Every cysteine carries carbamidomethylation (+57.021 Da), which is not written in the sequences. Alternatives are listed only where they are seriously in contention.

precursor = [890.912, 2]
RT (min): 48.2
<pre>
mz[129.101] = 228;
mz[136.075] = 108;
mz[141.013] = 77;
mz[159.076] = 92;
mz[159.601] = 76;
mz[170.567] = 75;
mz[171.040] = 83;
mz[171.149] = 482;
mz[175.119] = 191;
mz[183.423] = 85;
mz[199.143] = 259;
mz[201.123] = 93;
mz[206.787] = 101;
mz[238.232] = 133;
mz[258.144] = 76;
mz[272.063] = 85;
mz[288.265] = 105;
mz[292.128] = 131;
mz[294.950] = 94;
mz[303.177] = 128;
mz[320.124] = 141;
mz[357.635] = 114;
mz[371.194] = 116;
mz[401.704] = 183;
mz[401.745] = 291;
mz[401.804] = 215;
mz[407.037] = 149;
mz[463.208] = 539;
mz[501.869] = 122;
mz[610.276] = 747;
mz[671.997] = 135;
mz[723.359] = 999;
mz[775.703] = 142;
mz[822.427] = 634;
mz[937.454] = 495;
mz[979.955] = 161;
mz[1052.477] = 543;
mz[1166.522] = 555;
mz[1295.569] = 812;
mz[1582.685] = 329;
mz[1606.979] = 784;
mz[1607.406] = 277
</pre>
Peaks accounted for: [(159.076, "internal-TG"), (171.149, "a2"), (175.119, "y1"), (199.143, "b2"), (201.123, "internal-VT"), (258.144, "internal-VTG"), (303.177, "y2"), (463.208, "y3"), (610.276, "y4"), (723.359, "y5"), (822.427, "y6"), (937.454, "y7"), (1052.477, "y8"), (1166.522, "y9"), (1295.569, "y10"), (1582.685, "y13")]
Putative peptide: VVTGEENDDVIFCQR (99%)
Modified residues: only the fixed ones | Elemental formula: C74H117N21O28S | Theoretical neutral mass: 1779.8098 Da | Share of listed intensity explained: 62% | Bond coverage: 11 of 14 | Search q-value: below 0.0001 | Observed mass: 1779.809 Da | Residues the ladder does not order: T3-E5

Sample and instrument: The sample analysed here came from Schistosoma mansoni. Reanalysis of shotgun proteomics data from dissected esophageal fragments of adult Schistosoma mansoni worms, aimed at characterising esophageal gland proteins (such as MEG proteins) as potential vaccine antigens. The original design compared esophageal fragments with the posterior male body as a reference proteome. Cleaved with trypsin. Instrument used: Q Exactive HF.